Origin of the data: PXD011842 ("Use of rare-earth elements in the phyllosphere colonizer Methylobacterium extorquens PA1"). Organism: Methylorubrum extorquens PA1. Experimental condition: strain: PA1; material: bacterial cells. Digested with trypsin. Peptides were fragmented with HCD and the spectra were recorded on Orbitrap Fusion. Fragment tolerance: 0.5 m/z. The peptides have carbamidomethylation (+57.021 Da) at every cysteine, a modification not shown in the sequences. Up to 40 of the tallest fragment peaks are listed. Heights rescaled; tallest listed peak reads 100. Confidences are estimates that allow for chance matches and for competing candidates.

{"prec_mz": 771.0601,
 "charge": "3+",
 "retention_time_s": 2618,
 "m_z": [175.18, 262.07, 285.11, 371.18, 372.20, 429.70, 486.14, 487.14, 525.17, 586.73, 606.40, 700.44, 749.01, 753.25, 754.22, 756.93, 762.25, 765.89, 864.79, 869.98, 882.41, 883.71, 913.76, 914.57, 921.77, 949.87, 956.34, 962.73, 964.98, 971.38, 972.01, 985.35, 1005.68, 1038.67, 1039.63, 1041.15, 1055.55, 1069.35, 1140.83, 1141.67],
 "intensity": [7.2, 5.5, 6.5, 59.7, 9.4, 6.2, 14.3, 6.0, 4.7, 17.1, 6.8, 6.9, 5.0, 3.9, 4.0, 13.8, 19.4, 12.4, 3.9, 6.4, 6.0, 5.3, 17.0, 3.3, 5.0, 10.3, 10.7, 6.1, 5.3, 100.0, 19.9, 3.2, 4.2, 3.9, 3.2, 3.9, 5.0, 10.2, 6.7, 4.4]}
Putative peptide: [Carbamyl]-AVAVATPTTREPTDRTDDPVR, probability 25%; else anything else, probability 75%
Identified fragments:
| m/z | ion |
|---|---|
| 175.18 | y1 |
| 285.11 | b3 |
| 371.18 | y3 |
| 372.20 | y3 M+1 |
| 429.70 | y7^2 |
| 486.14 | y4 |
| 487.14 | y4 M+1 |
| 586.73 | y10^2 |
| 754.22 | b8 |
| 913.76 | b17^2 |
| 956.34 | y8-17 |
| 971.38 | b18^2 |
| 1069.35 | b20^2 |